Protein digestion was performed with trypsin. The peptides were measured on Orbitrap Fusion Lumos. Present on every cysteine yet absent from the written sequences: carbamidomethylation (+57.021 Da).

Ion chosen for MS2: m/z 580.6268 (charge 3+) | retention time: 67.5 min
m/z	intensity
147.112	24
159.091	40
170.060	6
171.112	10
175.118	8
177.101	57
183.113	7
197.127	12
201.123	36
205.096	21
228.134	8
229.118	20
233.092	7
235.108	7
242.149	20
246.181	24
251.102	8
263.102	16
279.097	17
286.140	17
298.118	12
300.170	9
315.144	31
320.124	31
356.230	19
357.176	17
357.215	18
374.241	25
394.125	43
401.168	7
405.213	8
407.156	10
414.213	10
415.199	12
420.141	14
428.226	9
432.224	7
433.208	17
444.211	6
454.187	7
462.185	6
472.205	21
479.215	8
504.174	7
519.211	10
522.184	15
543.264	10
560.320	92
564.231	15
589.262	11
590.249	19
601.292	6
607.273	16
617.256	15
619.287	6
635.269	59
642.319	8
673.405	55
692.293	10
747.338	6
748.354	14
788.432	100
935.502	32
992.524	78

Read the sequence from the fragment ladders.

With a charge of 3+, the precursor at m/z 580.6268 amounts to 1738.859 Da as a neutral molecule.

Series: y; read from: C-terminus; start: water plus a proton (19.018):
y1 147.112: +128.094 = K
y2 246.181: +99.069 = V
y3 374.241: +128.060 = Q
y4 560.320: +186.079 = W
y5 673.405: +113.085 = L/I
y6 788.432: +115.027 = D
y7 935.502: +147.070 = F
y8 992.524: +57.022 = G
Last y ion to whole peptide (MH+): 747.34 = residues left unassigned

Here is the b series, read from the N-terminus and starting from a proton (1.007):
b2 279.097: +278.090 = a gap that fits D + Y, or F + M, or M + M(+15.99) (order open)
b3 394.125: +115.028 = D
b5 564.231: +170.106 = a gap that fits A + V, or G + L/I (order open)
b6 635.269: +71.038 = A
b7 748.354: +113.085 = L/I

From these steps alone: [gap 278.090]D[gap 170.106]ALGFDLWQVK. Any L could be I.

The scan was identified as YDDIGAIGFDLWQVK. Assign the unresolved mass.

278.090: YD, 278.090 by calculation
170.106: IG, 170.106 by calculation
Peptide mass: 1738.857 Da (calculated).

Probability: 99%
Peak labels:
147.112 y1
159.091 immonium W
171.112 internal IG
177.101 internal GF-CO
201.123 internal DI-CO
205.096 internal GF
228.134 internal QV
229.118 internal DI
235.108 internal FD-CO
242.149 internal IGA
246.181 y2
251.102 a2
263.102 internal FD
279.097 b2
286.140 internal DIG
300.170 internal LW
315.144 internal WQ
320.124 internal GFD
356.230 y3-H2O
357.176 internal DIGA
357.215 y3-NH3
374.241 y3
394.125 b3
401.168 internal DDIG
414.213 internal WQV
415.199 internal DLW
433.208 internal IGFD
560.320 y4
564.231 b5
607.273 a6
617.256 b6-H2O
635.269 b6
673.405 y5
748.354 b7
788.432 y6
935.502 y7
992.524 y8